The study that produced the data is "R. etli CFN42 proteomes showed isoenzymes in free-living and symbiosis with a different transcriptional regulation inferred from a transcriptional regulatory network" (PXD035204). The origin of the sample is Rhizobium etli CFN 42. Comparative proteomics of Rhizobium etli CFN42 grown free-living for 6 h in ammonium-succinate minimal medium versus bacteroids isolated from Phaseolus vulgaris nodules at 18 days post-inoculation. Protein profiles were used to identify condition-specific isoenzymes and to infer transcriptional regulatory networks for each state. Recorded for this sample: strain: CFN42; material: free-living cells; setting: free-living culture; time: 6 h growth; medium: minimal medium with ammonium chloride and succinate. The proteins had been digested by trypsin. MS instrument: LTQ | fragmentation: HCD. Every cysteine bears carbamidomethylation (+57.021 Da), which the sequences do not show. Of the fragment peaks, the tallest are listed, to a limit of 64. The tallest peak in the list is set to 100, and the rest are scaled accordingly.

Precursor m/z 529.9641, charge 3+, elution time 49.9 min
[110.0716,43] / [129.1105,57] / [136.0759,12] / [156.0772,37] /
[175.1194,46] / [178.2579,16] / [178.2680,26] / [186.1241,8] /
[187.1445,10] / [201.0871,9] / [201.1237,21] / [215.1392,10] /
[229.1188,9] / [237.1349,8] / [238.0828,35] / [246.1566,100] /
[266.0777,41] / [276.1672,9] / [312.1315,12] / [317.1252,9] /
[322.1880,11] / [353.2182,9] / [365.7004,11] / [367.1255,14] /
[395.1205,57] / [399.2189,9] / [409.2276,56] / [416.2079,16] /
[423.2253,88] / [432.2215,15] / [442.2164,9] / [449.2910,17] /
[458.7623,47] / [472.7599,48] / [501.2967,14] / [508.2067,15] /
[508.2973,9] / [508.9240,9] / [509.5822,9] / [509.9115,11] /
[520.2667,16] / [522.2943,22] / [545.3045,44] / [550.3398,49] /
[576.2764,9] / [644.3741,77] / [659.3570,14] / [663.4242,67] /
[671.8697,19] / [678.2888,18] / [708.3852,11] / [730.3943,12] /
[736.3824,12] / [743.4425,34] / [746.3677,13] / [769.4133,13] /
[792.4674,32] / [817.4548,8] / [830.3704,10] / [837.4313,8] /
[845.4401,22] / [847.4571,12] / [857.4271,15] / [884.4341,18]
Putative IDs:
1. KRPYYHVVLADAR, probability 99%
Modifications: none
Molecular formula: C73H114N22O18
Mass error: +1.5 ppm
Backbone bonds with an ion: 8 of 12
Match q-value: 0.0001
Protein: Small ribosomal subunit protein bS16 (rpsP, Q2K382)
Protein's organism: Rhizobium etli
Residues the ladder does not order: R2-Y5, A10-D11
Peak assignments:
[110.0716,43] imm H / [129.1105,57] unknown / [136.0759,12] imm Y / [156.0772,37] unknown /
[175.1194,46] y1 / [178.2579,16] unknown / [178.2680,26] unknown / [186.1241,8] unknown /
[187.1445,10] unknown / [201.0871,9] unknown / [201.1237,21] unknown / [215.1392,10] unknown /
[229.1188,9] unknown / [237.1349,8] unknown / [238.0828,35] unknown / [246.1566,100] y2 /
[266.0777,41] unknown / [276.1672,9] unknown / [312.1315,12] unknown / [317.1252,9] unknown /
[322.1880,11] unknown / [353.2182,9] unknown / [365.7004,11] unknown / [367.1255,14] unknown /
[395.1205,57] unknown / [399.2189,9] unknown / [409.2276,56] unknown / [416.2079,16] unknown /
[423.2253,88] b6++ / [432.2215,15] y4 / [442.2164,9] unknown / [449.2910,17] internal HVVL /
[458.7623,47] unknown / [472.7599,48] b7++ / [501.2967,14] unknown / [508.2067,15] unknown /
[508.2973,9] unknown / [508.9240,9] unknown / [509.5822,9] unknown / [509.9115,11] unknown /
[520.2667,16] unknown / [522.2943,22] b8++ / [545.3045,44] y5 / [550.3398,49] unknown /
[576.2764,9] unknown / [644.3741,77] y6 / [659.3570,14] unknown / [663.4242,67] unknown /
[671.8697,19] b11++ / [678.2888,18] unknown / [708.3852,11] b5 / [730.3943,12] y12++ /
[736.3824,12] unknown / [743.4425,34] y7 / [746.3677,13] unknown / [769.4133,13] unknown /
[792.4674,32] unknown / [817.4548,8] unknown / [830.3704,10] unknown / [837.4313,8] unknown /
[845.4401,22] b6 / [847.4571,12] unknown / [857.4271,15] unknown / [884.4341,18] unknown